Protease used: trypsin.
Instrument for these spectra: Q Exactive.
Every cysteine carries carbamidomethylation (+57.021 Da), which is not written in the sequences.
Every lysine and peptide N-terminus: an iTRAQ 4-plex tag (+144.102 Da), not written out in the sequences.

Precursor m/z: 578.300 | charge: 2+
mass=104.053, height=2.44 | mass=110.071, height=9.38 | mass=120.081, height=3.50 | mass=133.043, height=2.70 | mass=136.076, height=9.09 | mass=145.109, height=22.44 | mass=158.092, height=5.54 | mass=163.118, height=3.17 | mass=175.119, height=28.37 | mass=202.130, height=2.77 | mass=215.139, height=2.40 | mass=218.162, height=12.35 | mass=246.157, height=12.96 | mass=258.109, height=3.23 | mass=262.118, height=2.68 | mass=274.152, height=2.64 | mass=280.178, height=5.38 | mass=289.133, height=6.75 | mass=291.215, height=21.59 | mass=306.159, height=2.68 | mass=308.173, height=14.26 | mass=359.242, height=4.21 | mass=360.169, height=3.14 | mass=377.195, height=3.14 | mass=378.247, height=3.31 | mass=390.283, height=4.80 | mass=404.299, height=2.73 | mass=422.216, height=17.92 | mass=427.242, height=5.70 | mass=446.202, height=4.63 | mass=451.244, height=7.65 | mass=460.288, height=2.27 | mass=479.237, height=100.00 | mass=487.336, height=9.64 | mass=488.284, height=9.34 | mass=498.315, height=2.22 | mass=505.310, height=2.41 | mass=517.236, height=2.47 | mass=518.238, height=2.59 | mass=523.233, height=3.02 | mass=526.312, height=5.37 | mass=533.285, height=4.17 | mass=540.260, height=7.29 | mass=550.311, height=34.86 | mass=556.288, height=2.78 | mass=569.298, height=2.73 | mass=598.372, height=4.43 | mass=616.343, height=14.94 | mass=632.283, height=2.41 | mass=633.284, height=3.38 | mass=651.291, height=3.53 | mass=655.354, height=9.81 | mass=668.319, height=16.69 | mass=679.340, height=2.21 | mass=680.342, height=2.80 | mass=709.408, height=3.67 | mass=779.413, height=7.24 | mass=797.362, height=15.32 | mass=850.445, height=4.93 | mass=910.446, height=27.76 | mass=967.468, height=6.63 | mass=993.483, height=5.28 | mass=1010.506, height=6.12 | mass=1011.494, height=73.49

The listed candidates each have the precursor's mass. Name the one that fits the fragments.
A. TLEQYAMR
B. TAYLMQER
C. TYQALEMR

Answer: A (TLEQYAMR). b and y ions matched in the spectrum: 13 for A, 3 for B and 5 for C.

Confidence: 99%
Assigned peaks: 175.119 = y1, 910.446 = y7, 145.109 = intact tag, 668.319 = y5, 797.362 = y6, 616.343 = b4, 246.157 = b1, 218.162 = a1, 488.284 = b3, 136.076 = imm Y, 540.260 = y4, 779.413 = b5, 289.133 = y2-NH3, 158.092 = y1-NH3, 850.445 = b6, 359.242 = b2, 651.291 = y5-NH3, 377.195 = y3, 360.169 = y3-NH3, 523.233 = y4-NH3, 569.298 = precursor-H2O++, 306.159 = y2, 262.118 = y4-NH3++, 104.053 = imm M, 460.288 = a3